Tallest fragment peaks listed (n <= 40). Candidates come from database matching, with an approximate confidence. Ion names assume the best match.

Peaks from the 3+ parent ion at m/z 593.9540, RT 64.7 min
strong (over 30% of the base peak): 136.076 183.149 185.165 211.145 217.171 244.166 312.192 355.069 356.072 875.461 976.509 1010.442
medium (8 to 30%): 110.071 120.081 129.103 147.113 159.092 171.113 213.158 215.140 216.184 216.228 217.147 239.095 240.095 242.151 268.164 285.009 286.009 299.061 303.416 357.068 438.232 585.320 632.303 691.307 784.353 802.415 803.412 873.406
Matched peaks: {"imm. H": 110.071, "y1-H2O": 129.103, "imm. Y": 136.076, "y1": 147.113, "imm. W": 159.092, "a2": 185.165, "b2": 213.158, "y2": 244.166, "y13(2+)": 691.307, "y14(2+)": 784.353, "y9": 873.406, "y10": 1010.442}
Peptide matches:
#1 VIWAYHHEDAGEAGPK [fairly high]
PTMs: none | Formula: C81H114N22O24 | Calculated mass: 1778.8376 Da | Error: +1.4 ppm | Cleavages seen: 6 of 15 | From protein: DBH-like monooxygenase protein 1 (MOXD1, Q6UVY6) | Residues: 143-158 | Observed mass: 1778.840 Da | Order not shown by the fragments: V1-I2, A4-H6, E8-G14

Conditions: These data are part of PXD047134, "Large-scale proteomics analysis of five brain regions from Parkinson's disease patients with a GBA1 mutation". This one is from Homo sapiens. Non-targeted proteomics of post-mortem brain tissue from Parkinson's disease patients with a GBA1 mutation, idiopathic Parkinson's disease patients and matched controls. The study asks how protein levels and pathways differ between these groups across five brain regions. Sample details: material: brain tissue; clinical group: idiopathic Parkinson's disease. The sample was digested using trypsin. The spectra come from Q Exactive HF, and fragmentation was by HCD.